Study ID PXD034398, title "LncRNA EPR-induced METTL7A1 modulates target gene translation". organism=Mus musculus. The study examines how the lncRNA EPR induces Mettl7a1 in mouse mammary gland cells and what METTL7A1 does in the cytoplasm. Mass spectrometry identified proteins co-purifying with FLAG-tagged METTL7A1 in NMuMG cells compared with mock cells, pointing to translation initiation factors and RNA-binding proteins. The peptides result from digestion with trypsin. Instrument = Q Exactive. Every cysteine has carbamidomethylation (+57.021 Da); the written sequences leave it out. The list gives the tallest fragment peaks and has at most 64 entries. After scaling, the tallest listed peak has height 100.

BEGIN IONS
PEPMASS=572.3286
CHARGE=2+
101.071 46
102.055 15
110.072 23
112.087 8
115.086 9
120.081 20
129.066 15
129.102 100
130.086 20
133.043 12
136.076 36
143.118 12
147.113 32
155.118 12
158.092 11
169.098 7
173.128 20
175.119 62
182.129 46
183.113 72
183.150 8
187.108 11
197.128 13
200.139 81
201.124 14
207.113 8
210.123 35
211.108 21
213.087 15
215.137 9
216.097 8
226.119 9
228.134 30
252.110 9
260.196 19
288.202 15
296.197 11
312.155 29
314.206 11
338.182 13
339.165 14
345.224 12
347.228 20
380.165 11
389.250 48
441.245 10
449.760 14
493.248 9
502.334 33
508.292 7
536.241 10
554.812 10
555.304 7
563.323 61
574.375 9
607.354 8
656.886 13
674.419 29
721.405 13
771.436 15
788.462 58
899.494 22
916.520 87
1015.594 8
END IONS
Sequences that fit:
1. QVQNTAITLR (confident)
Chemical formula: C48H86N16O16
Theoretical neutral mass: 1142.6408 Da
Bond coverage: 8 of 9
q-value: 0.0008
Order taken from the database: T5-A6
Fragment matches:
916.520 → y8
200.139 → a2
175.119 → y1
563.323 → prec-H2O^2
788.462 → y7
389.250 → y3
101.071 → a1
210.123 → b2-H2O
502.334 → y4
228.134 → b2
674.419 → y6
899.494 → y8-NH3
211.108 → b2-NH3
771.436 → y7-NH3
288.202 → y2
339.165 → b3-NH3
449.760 → y8-H2O^2
197.128 → int. IT-H2O
338.182 → b3-H2O
158.092 → y1-NH3
215.137 → int. IT
216.097 → int. NT
112.087 → imm(R-NH3)
1015.594 → y9
508.292 → y9^2